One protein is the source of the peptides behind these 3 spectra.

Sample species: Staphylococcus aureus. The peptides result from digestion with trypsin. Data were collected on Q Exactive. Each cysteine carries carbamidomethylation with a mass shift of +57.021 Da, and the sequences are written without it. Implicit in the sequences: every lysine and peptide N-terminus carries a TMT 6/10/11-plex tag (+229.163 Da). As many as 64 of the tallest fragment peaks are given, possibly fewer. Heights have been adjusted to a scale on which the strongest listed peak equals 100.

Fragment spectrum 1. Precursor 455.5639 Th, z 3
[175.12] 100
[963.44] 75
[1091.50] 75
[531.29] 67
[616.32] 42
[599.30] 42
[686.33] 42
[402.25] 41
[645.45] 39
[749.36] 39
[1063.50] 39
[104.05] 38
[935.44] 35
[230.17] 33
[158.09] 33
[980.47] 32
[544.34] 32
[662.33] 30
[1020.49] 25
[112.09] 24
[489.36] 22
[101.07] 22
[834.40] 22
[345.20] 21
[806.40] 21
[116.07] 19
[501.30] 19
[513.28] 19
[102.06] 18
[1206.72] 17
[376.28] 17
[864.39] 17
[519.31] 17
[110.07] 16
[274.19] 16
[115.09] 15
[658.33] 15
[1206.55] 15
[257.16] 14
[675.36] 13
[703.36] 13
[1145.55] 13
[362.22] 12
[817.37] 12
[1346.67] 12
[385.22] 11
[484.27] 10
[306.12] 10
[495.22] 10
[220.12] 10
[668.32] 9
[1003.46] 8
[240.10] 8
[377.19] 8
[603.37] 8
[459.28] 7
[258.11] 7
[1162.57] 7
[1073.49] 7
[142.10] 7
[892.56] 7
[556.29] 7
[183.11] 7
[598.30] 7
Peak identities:
mz,ion
175.12,y1
274.19,y2
402.25,y3
531.29,y4
662.33,y5
749.36,y6
864.39,y7
1020.49,y8
345.20,b1
501.30,b2
616.32,b3
703.36,b4
834.40,b5
963.44,b6
1091.50,b7
158.09,y1-NH3
257.16,y2-NH3
385.22,y3-NH3
513.28,y4-H2O
1003.46,y8-NH3
484.27,b2-NH3
599.30,b3-NH3
686.33,b4-NH3
817.37,b5-NH3
1073.49,b7-H2O
675.36,a4
806.40,a5
935.44,a6
1063.50,a7
240.10,internal EQ-H2O
258.11,internal EQ
101.07,imm. Q
102.06,imm. E
104.05,imm. M
112.09,imm. R-NH3
230.17,whole tag
Sequence: DRDSMEQVR
P(correct): 99%

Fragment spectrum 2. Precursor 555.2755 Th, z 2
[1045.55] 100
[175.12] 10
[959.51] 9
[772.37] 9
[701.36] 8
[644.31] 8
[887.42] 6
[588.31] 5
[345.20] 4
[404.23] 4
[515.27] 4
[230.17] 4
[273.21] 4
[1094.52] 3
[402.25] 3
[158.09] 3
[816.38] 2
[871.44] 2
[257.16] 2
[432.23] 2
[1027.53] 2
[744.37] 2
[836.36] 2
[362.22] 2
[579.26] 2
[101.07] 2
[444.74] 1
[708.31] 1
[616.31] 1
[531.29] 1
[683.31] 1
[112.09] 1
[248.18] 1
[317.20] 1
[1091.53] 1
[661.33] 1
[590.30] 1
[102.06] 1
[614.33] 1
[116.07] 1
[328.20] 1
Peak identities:
mz,ion
175.12,y1
402.25,y3
531.29,y4
345.20,b1
432.23,b2
579.26,b3
708.31,b4
836.36,b5
158.09,y1-NH3
257.16,y2-NH3
614.33,y5-CH4SO
701.36,y6-CH4SO
515.27,b3-CH4SO
644.31,b4-CH4SO
772.37,b5-CH4SO
871.44,b6-CH4SO
317.20,a1
404.23,a2
101.07,imm. Q
102.06,imm. E
112.09,imm. R-NH3
230.17,whole tag
Sequence: DSM[+15.9949]EQVR
P(correct): 99%

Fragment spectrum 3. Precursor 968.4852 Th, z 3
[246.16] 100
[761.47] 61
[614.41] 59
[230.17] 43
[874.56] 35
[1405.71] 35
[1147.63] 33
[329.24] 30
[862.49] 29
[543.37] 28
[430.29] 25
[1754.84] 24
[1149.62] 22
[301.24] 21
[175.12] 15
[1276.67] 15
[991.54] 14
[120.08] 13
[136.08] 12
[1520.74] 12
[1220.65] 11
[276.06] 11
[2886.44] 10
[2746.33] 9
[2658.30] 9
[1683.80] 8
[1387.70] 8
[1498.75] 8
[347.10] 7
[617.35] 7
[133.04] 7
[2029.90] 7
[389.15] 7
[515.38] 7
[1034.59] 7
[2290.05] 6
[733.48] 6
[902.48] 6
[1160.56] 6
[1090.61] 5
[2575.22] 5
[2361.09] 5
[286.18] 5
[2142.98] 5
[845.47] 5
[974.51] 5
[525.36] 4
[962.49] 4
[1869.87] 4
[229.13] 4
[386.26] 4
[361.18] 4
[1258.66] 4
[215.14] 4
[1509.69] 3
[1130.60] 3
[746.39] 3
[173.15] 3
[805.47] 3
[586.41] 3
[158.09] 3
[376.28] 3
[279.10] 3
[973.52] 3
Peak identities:
mz,ion
175.12,y1
246.16,y2
361.18,y3
805.47,y5
862.49,y6
991.54,y7
1090.61,y8
1147.63,y9
1276.67,y10
1405.71,y11
1520.74,y12
1683.80,y13
1754.84,y14
1869.87,y15
2029.90,y16
2142.98,y17
2290.05,y18
2361.09,y19
2575.22,y21
329.24,b1
430.29,b2
543.37,b3
614.41,b4
761.47,b5
874.56,b6
1034.59,b7
1149.62,b8
1220.65,b9
1498.75,b11
2658.30,b20
158.09,y1-NH3
229.13,y2-NH3
845.47,y6-NH3
973.52,y7-H2O
974.51,y7-NH3
1130.60,y9-NH3
1258.66,y10-H2O
1387.70,y11-H2O
525.36,b3-H2O
301.24,a1
515.38,a3
586.41,a4
733.48,a5
962.49,prec-H2O^3+
215.14,internal TL
276.06,internal CD
279.10,internal YD
286.18,internal TLA
347.10,internal CDA
389.15,internal LCD
617.35,internal GSKD
120.08,imm. F
133.04,imm. C(cam)
136.08,imm. Y
230.17,whole tag
Sequence: VTLAFLCDAYDEEGVEGSKDAR
P(correct): 99%

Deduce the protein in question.
Glycine--tRNA ligase (glyQS, P67034).

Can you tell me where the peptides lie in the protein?
VTLAFLCDAYDEEGVEGSKDAR (338-359), DRDSMEQVR (439-447), DSMEQVR (441-447).

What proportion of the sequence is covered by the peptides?
Of 463 residues, they cover 31 (7%).